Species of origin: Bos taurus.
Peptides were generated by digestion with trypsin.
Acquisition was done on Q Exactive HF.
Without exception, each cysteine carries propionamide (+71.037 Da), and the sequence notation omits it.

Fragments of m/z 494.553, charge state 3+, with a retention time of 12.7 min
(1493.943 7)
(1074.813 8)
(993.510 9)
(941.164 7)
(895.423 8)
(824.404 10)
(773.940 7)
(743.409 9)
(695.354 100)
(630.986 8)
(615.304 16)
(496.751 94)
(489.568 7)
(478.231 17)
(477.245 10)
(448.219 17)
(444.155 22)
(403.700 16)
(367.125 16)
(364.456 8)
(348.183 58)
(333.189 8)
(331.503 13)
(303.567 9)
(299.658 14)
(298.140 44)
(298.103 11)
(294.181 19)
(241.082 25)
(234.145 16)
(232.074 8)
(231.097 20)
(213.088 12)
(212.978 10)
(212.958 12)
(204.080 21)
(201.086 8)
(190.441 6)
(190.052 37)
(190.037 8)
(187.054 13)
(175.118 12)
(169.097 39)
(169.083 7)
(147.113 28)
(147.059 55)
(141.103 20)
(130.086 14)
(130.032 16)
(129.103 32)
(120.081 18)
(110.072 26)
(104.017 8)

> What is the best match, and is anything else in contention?
EEGCPAEPHQASR (almost certain)

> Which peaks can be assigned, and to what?
- y1, 175.118
- y3, 333.189
- y5 2+, 299.658
- y6, 695.354
- y6 2+, 348.183
- y7, 824.404
- y8, 895.423
- y8 2+, 448.219
- y9 2+, 496.751
- y7-H2O 2+, 403.700
- b2-H2O, 241.082
- b3-H2O, 298.103
- a2, 231.097
- internal-PA-CO, 141.103
- internal-PA, 169.097
- internal-AE, 201.086
- internal-GC-CO, 204.080
- internal-GC, 232.074
- internal-PAE, 298.140
- imm(H), 110.072

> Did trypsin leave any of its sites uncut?
Missed sites: 0.

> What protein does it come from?
Biotinidase (BTD, A6QQ07), residues 27 to 39.

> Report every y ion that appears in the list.
y1, y3, y5, y6, y7, y8 and y9.